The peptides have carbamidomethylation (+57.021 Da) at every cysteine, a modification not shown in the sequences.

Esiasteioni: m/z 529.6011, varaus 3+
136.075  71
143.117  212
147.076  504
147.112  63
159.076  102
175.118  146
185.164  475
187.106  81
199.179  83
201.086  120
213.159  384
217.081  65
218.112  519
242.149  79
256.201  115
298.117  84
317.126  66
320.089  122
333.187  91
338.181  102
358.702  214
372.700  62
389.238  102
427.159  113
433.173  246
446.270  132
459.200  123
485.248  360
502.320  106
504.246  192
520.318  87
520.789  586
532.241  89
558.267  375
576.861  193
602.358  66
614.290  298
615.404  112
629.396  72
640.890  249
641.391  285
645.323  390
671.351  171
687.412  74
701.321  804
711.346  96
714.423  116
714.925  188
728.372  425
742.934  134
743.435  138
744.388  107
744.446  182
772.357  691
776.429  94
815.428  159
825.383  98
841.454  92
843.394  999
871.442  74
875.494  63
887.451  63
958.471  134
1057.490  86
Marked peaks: y1 +R 175.118 | y2 +Y 338.181 | y3 +F 485.248 | y4 +E 614.290 | y5 +S 701.321 | y6 +A 772.357 | y7 +A 843.394 | y9 +DV 1057.490 | b2 +IV 213.159 | b6 645.323 | b7 +V 744.388 | b8 +A 815.428 | y7-18 825.383 | a2 185.164 | int AS 159.076 | int SE 217.081 | int VAA 242.149 | int GM[Oxidation]D 320.089 | int IGM[Oxidation]D 433.173 | immonium Y 136.075
What it could be:
#1 IVIGM[Oxidation]DVAASEFYR | secure
Modified residues: oxidation on M5 | Molecular formula: C71H111N17O22S | Error: +0.3 ppm | Bonds covered: 10 of 13 | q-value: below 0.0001 | Protein match: Gamma-enolase (ENO2, P09104) | Position in protein: 240-253 | Organism: Homo sapiens

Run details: Species of origin: Homo sapiens. Peptides were produced with trypsin as the protease. Measured on Orbitrap Fusion Lumos (HCD).